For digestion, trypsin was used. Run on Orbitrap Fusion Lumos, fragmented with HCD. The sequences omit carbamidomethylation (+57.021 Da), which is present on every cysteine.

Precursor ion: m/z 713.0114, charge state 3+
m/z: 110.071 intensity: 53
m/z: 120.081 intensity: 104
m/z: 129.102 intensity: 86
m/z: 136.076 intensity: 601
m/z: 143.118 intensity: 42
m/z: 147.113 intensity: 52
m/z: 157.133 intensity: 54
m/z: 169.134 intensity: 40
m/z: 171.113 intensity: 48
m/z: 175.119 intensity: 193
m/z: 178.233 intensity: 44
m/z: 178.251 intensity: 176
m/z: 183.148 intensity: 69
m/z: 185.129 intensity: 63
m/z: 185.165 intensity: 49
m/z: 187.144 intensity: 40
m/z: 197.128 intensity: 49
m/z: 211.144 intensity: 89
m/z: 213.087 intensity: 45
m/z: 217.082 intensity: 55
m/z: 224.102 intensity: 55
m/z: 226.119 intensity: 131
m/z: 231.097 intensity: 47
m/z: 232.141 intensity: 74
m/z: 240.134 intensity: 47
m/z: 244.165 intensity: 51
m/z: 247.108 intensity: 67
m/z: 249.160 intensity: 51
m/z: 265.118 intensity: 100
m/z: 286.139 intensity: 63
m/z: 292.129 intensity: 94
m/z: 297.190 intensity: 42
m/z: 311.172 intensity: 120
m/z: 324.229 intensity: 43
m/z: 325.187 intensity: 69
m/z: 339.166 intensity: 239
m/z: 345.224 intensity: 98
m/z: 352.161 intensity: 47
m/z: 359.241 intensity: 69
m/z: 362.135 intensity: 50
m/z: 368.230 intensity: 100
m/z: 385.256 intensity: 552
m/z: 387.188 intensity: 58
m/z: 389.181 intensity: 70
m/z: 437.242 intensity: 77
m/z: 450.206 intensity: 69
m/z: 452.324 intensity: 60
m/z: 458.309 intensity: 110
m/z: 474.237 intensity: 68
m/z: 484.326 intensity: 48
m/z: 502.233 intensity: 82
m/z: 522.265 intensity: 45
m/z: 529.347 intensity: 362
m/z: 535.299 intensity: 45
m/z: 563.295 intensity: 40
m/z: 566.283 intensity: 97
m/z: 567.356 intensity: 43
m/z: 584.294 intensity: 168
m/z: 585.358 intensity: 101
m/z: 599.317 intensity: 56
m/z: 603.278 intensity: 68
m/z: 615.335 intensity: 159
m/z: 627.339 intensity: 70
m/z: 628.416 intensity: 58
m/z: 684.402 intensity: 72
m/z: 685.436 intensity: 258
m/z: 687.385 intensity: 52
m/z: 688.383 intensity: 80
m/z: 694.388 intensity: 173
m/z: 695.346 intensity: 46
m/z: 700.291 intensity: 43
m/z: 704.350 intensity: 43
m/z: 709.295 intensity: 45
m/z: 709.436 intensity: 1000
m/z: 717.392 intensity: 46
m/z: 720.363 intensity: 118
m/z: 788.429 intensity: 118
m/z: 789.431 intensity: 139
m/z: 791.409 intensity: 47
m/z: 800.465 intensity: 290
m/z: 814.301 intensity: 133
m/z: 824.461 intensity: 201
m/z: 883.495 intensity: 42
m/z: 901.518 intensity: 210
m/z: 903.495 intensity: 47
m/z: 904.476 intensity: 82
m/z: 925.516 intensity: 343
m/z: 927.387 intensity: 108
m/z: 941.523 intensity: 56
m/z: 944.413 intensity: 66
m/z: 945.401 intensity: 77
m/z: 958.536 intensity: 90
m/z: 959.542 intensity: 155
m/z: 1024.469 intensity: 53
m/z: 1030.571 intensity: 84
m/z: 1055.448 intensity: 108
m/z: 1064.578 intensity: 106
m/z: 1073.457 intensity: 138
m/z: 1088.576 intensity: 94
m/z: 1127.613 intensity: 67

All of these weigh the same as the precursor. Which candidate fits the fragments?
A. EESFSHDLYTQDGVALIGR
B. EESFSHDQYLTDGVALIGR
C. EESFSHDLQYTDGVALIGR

C

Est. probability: 99%
Fragment annotation: 110.071 [imm. H] | 120.081 [imm. F] | 136.076 [imm. Y] | 175.119 [y1] | 231.097 [a2] | 232.141 [y2] | 345.224 [y3] | 458.309 [y4] | 529.347 [y5] | 628.416 [y6] | 685.436 [y7] | 800.465 [y8] | 814.301 [b7-H2O] | 883.495 [y9-H2O] | 901.518 [y9] | 927.387 [b8-H2O] | 945.401 [b8] | 1055.448 [b9-H2O] | 1064.578 [y10] | 1073.457 [b9]